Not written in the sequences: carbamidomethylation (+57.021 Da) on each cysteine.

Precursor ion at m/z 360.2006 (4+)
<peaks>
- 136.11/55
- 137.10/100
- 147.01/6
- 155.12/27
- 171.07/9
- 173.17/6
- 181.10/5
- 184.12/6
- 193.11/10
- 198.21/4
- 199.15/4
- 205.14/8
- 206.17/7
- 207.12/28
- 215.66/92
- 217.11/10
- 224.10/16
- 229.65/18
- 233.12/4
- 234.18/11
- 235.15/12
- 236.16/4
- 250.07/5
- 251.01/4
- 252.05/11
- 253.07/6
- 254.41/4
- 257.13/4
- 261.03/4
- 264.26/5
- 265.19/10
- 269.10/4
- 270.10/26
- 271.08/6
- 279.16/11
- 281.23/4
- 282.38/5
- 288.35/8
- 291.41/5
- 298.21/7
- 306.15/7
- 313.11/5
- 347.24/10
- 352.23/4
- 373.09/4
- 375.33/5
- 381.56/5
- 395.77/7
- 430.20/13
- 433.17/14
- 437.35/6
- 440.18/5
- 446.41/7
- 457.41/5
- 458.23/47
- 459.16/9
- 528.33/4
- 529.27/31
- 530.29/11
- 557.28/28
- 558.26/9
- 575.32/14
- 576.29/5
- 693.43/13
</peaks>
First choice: GR[+10.0083]PHVK[+8.0142]PTNYDK[+8.0142]
Posterior probability: 99%
Modified residues: a heavy SILAC label on R2, a heavy SILAC label on K6 and a heavy SILAC label on K12; Intensity explained: 56%; Bonds covered: 8 of 11; Protein match: tRNA-dihydrouridine(47) synthase [NAD(P)(+)]-like (DUS3L, Q96G46); Order not fixed by the main ion series: G1-R2, P3-H4, T8-N9
Fragment ions:
155.12  y1+
270.10  y2+
433.17  y3+
217.11  y3++
224.10  b2+
458.23  b4+
229.65  b4++
557.28  b5+
279.16  b5++
693.43  b6+
347.24  b6++
395.77  b7++
137.10  y1-H2O+
207.12  b2-NH3+
440.18  b4-H2O+
430.20  a4+
529.27  a5+ or y4-H2O+
136.11  imm Y
459.16  b4+ 13C
558.26  b5+ 13C

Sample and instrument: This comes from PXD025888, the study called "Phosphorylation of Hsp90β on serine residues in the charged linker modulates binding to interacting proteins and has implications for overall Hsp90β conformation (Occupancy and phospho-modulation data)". Material from Homo sapiens was analysed. Acquisition was done on Orbitrap Fusion. Fragment m/z values are accurate only to about 0.5.